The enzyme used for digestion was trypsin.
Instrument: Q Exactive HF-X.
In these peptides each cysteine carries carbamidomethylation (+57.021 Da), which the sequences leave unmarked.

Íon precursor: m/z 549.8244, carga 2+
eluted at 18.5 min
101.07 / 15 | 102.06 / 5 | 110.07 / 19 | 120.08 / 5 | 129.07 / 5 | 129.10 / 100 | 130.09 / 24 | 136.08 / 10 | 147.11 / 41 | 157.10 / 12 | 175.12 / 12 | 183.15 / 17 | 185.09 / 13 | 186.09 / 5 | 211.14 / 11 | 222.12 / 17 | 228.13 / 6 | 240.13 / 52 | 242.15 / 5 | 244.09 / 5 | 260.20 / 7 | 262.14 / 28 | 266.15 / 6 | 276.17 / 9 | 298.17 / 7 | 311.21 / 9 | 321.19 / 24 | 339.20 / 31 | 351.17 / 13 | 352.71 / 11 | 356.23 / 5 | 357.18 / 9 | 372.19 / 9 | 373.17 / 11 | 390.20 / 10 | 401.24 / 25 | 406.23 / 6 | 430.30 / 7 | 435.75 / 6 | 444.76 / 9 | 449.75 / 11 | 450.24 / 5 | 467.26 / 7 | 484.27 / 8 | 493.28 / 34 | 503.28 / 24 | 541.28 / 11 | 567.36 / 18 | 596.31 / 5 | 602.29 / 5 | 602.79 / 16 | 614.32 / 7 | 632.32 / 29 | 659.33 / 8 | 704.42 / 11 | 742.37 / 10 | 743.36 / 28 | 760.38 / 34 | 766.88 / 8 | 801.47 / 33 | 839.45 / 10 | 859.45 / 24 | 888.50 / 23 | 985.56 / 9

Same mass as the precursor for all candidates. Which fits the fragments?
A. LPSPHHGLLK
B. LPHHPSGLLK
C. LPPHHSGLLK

Answer: A
Compare the matched b and y ions: 15 for A, 9 for B and 9 for C.

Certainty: 99%
Matched peaks:
- 110.07: imm(H)
- 129.10: y1-H2O
- 130.09: y1-NH3
- 147.11: y1
- 183.15: a2
- 211.14: b2
- 260.20: y2
- 298.17: b3
- 352.71: y6^2
- 401.24: y7^2
- 430.30: y4
- 435.75: y8-H2O^2
- 444.76: y8^2
- 484.27: y9-H2O^2
- 493.28: y9^2
- 567.36: y5
- 704.42: y6
- 801.47: y7
- 839.45: b8
- 888.50: y8
- 985.56: y9